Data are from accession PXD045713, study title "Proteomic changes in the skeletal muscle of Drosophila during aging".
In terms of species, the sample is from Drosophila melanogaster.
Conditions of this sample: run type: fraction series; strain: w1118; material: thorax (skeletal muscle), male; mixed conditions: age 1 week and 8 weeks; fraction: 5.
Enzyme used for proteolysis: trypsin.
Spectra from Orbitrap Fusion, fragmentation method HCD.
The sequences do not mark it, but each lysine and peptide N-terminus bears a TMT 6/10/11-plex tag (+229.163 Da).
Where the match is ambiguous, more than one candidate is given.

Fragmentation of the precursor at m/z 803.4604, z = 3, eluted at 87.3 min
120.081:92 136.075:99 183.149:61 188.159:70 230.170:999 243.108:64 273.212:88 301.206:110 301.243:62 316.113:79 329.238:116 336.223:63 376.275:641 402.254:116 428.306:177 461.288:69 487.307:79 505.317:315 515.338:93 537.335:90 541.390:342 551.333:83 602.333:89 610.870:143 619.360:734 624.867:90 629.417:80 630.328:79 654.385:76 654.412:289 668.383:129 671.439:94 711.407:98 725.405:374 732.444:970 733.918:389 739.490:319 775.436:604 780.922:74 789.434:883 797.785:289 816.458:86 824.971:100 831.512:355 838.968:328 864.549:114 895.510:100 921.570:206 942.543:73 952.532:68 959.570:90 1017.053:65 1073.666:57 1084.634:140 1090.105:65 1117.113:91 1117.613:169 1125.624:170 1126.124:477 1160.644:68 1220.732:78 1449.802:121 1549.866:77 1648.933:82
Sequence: ATIRPIGYFSNQVLNEK
Certainty: 99%
PTMs: only the fixed ones
Explained intensity: 67%
Source protein: LD23292p (Mcr, Q9VLT3)
Taxon: Drosophila melanogaster
Residues whose order the peaks leave open: P5-Y8
What each peak is: 376.275 y1; 505.317 y2; 619.360 y3; 732.444 y4; 831.512 y5; 959.570 y6; 1160.644 y8; 301.206 b1; 402.254 b2; 515.338 b3; 671.439 b4; 336.223 b4^2; 551.333 b8^2; 624.867 b9^2; 668.383 b10^2; 1449.802 b11; 725.405 b11^2; 789.434 b12^2; 838.968 b13^2; 895.510 b14^2; 952.532 b15^2; 1017.053 b16^2; 487.307 y2-H2O; 602.333 y3-NH3; 942.543 y6-NH3; 654.412 b4-NH3; 864.549 b6-NH3; 921.570 b7-NH3; 461.288 b7-NH3^2; 1084.634 b8-NH3; 780.922 b12-NH3^2; 273.212 a1; 797.785 parent-NH3^3; 243.108 int. NQ; 120.081 immonium F; 136.075 immonium Y; 230.170 whole tag